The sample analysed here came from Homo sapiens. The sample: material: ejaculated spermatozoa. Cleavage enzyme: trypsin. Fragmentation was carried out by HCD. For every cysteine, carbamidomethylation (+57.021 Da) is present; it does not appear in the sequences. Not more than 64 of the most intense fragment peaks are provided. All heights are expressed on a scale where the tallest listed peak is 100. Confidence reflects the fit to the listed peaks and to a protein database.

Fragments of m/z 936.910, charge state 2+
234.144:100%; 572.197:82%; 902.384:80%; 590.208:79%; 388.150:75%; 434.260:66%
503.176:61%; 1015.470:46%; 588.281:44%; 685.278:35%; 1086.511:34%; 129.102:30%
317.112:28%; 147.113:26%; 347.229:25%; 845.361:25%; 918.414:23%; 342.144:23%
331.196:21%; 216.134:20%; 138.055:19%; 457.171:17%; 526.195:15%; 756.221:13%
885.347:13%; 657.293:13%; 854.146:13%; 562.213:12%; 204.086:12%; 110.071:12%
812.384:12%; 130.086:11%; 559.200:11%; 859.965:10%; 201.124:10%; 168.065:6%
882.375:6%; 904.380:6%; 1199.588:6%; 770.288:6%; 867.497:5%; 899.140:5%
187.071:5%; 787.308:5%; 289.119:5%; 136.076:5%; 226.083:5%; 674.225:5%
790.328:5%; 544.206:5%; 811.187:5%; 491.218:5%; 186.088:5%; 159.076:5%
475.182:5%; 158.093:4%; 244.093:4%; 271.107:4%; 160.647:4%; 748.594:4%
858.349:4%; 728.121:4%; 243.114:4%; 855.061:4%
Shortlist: {"N[+0.9840]AENEDLALGPCPCPSK": 0.60, "NAEN[+0.9840]EDLALGPCPCPSK": 0.35}
Same sequence; the site is what is uncertain.
Protein match: Fibronectin type III domain-containing protein 8 (FNDC8, Q8TC99)
Taxon: Homo sapiens
Fragment ions for the leading candidate: 147.113 -> y1; 234.144 -> y2; 331.196 -> y3; 588.281 -> y5; 845.361 -> y7; 902.384 -> y8; 1015.470 -> y9; 1086.511 -> y10; 1199.588 -> y11; 187.071 -> b2; 559.200 -> b5; 674.225 -> b6; 787.308 -> b7; 858.349 -> b8; 129.102 -> y1-H2O; 130.086 -> y1-NH3; 216.134 -> y2-H2O; 770.288 -> b7-NH3; 159.076 -> a2